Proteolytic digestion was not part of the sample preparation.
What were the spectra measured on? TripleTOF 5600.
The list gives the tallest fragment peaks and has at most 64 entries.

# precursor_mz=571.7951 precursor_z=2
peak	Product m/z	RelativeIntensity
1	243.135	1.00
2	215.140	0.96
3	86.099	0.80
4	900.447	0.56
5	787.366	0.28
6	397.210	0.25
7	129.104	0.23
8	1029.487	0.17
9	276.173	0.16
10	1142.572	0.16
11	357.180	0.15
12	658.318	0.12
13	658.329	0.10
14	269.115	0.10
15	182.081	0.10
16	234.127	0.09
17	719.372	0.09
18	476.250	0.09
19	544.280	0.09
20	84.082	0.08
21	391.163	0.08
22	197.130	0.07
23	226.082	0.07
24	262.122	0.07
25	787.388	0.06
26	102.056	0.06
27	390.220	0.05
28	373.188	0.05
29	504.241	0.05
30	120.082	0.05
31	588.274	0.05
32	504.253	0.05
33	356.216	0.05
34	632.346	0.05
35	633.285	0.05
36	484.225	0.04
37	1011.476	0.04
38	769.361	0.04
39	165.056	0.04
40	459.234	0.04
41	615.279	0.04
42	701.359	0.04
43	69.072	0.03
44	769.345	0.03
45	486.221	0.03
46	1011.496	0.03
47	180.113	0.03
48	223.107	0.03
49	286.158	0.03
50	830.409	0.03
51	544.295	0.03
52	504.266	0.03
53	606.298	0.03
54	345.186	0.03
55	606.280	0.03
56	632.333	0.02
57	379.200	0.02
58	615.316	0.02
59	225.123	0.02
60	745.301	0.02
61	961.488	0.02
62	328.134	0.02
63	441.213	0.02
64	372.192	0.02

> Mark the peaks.
b2 (243.135), a2 (215.140), immonium L/I (86.099), y7 (900.447), y6 (787.366), y3 (397.210), y8 (1029.487), internal-FK (276.173), precursor (1142.572), internal-IEN (357.180), y5 (658.318), y2 (269.115), y1 (182.081), y4 (544.280), immonium K-NH3 (84.082), internal-ENF (391.163), immonium E (102.056), immonium F (120.082), b3 (356.216), y8-H2O (1011.476), y6-H2O (769.345), internal-EIEN (486.221), y3-H2O (379.200), b2-H2O (225.123), b8 (961.488)

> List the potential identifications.
- IEIENFKSY (0.99)